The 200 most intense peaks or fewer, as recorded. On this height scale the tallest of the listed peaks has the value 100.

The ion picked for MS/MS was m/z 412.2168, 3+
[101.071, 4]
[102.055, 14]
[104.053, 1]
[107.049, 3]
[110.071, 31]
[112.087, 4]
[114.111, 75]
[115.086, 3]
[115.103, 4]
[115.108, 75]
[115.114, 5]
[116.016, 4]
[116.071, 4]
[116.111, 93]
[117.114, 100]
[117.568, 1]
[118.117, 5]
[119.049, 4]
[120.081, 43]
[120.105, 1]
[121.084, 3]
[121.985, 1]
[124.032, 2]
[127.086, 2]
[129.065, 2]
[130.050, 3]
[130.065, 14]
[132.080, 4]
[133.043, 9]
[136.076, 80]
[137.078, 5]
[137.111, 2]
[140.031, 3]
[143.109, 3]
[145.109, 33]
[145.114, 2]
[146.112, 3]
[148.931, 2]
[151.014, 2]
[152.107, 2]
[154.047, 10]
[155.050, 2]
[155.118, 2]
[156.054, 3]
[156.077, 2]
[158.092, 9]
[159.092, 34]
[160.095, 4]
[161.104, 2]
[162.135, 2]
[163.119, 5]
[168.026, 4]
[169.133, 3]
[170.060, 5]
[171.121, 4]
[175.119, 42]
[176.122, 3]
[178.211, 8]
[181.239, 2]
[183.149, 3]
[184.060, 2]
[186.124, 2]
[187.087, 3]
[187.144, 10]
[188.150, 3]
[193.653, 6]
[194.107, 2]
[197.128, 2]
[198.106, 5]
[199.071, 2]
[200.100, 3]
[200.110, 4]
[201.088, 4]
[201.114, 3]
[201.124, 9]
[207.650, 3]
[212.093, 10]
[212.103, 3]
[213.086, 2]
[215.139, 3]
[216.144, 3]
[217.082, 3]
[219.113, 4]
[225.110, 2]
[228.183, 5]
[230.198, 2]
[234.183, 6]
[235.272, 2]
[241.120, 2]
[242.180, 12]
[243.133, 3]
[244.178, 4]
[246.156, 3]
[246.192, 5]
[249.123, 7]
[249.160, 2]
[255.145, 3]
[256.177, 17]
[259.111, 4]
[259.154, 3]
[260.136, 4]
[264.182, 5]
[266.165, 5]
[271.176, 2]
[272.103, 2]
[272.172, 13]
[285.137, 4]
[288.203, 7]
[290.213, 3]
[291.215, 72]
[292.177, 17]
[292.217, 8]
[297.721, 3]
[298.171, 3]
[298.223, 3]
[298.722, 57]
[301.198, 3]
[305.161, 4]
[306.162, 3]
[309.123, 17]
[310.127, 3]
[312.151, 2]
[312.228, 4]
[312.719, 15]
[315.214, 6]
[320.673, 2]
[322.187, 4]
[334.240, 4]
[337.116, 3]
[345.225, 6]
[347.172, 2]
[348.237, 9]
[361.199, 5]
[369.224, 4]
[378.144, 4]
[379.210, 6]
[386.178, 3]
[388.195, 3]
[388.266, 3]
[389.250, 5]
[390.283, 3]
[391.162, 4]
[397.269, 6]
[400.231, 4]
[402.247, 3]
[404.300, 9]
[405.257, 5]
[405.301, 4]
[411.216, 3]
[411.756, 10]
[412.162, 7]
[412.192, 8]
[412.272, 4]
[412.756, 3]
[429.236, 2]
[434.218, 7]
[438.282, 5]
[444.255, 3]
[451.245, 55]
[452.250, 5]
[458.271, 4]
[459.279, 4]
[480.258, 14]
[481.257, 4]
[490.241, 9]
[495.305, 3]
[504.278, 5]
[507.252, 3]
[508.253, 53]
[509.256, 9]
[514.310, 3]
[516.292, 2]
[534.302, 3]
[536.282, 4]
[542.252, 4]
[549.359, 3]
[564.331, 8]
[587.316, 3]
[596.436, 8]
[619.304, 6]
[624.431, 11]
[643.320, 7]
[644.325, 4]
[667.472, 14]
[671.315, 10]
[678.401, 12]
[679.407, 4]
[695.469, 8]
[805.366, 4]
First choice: (itraq4)-FSEYLC(cam)K(itraq4)
Conf.: almost certain
Chemical formula: C51[13C]6H87N11[15N]2O15S; Precursor mass error: -1.7 ppm; Taxon: Mus musculus; Residues whose order the peaks leave open: none
Explained peaks:
- y1+, 291.215
- y2+, 451.245
- y3+, 564.331
- b1+, 292.177
- b2+, 379.210
- b3+, 508.253
- b4+, 671.315
- y2-NH3+, 434.218
- b2-H2O+, 361.199
- b3-H2O+, 490.241
- a1+, 264.182
- a3+, 480.258
- a4+, 643.320
- E immonium, 102.055
- F immonium, 120.081
- C(cam) immonium, 133.043
- Y immonium, 136.076
- cleaved tag, 145.109
- reporter ion, 114.111
- reporter ion, 115.103
- reporter ion, 115.108
- reporter ion, 115.114
- reporter ion, 116.111
- reporter ion, 117.114
- reporter ion iso1, 118.117
- F immonium iso1, 121.084
- Y immonium iso1, 137.078
- cleaved tag iso1, 146.112
- y1+ iso1, 292.217
- y2+ iso1, 452.250
- a3+ iso1, 481.257
- b3+ iso1, 509.256
- a4+ iso1, 644.325

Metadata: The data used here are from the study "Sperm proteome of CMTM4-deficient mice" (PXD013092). The sample was sourced from Mus musculus. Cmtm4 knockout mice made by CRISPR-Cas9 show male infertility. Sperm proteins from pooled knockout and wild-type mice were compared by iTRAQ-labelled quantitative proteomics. The sample: material: sperm; itraq mix: Cmtm4 knockout and wild type. Digestion: trypsin. The peptides were measured on Q Exactive.